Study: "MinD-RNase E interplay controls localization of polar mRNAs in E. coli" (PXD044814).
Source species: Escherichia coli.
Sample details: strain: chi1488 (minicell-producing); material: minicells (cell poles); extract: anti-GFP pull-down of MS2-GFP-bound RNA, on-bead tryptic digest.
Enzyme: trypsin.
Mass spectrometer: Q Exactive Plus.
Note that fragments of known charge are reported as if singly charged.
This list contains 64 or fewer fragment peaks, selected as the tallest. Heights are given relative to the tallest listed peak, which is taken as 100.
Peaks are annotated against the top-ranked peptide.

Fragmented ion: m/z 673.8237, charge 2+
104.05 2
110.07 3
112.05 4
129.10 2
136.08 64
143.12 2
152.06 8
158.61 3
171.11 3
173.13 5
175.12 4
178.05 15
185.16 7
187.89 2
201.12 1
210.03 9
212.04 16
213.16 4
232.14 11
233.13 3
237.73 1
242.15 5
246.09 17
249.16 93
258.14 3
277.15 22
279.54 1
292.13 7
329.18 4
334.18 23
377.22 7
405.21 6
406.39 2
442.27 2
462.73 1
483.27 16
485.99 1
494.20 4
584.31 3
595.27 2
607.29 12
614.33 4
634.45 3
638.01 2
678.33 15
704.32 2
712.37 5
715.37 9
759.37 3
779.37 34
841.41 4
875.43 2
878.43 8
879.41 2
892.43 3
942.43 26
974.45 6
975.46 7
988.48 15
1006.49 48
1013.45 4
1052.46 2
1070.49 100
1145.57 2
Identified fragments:
- y(1) +R, 175.12
- y(2) +G, 232.14
- y(4) +M[+15.9949]D, 494.20
- y(5) +L, 607.29
- y(6) +A, 678.33
- y(7) +T, 779.37
- y(8) +Y, 942.43
- y(10) +GA, 1070.49
- b(2) +YI, 277.15
- b(3) +G, 334.18
- b(4) +A, 405.21
- y(6)-CH4SO, 614.33
- y(7)-CH4SO, 715.37
- y(8)-CH4SO, 878.43
- y(10)-CH4SO, 1006.49
- a(2), 249.16
- a(4), 377.22
- internal IG-CO, 143.12
- internal IG, 171.11
- internal IGA, 242.15
- internal GAY, 292.13
- imm M, 104.05
- imm Y, 136.08
Match: YIGAYTALM[+15.9949]DGR
Assignment confidence: near certain, 99%
Alternative assignments: none in contention
PTMs: oxidation on M9
Chemical formula: C59H91N15O19S
Explained intensity: 72%
Backbone bonds with an ion: 9 of 11
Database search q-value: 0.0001
From protein: Acetate kinase (ackA, P0A6A5)
Location: 313-324
Order taken from the database: Y1-I2, M9-D10